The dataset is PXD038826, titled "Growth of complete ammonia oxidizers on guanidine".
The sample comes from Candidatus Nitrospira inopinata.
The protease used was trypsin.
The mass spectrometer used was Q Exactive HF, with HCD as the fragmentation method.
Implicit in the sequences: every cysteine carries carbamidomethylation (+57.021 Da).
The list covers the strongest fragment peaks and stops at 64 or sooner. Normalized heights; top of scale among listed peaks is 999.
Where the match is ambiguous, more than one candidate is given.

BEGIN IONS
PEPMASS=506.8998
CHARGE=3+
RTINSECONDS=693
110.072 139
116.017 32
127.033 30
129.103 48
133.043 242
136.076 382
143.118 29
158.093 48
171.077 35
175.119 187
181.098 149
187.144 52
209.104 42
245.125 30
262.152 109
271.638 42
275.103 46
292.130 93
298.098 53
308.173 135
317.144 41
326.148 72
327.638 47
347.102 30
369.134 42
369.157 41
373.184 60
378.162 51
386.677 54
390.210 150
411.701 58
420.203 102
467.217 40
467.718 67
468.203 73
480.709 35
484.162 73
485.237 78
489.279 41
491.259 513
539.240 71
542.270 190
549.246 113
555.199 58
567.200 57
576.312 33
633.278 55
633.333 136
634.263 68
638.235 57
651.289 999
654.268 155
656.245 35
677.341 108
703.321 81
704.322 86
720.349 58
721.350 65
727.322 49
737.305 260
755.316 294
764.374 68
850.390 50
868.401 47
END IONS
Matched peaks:
175.119  y1+
262.152  y2+
390.210  y3+
491.259  y4+
651.289  y5+
326.148  y5++
764.374  y6+
308.173  b3+
468.203  b4+
539.240  b5+
654.268  b6+
327.638  b6++
755.316  b7+
378.162  b7++
868.401  b8+
158.093  y1-NH3+
245.125  y2-NH3+
373.184  y3-NH3+
633.278  y5-H2O+
634.263  y5-NH3+
317.144  y5-H2O++
737.305  b7-H2O+
369.157  b7-H2O++
850.390  b8-H2O+
143.118  a2+
727.322  a7+
209.104  AH internal
298.098  HC internal
347.102  CAD internal
369.134  AHC internal
484.162  HCAD internal
110.072  imm(H)
133.043  imm(C(cam))
Proposed sequence: VAHCADTLCTQSR
Match probability: 0.99
PTMs: only the fixed ones
Chemical formula: C59H99N21O22S2
Monoisotopic mass: 1517.6715 Da
Mass error: +4.0 ppm
Backbone bonds with an ion: 10 of 12
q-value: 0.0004
Protein: Uncharacterized protein (NITINOP_1004, A0A0S4KUG9)
Position in protein: 486-498
Species: Candidatus Nitrospira
Neutral mass: 1517.678 Da
Order not fixed by the main ion series: V1-H3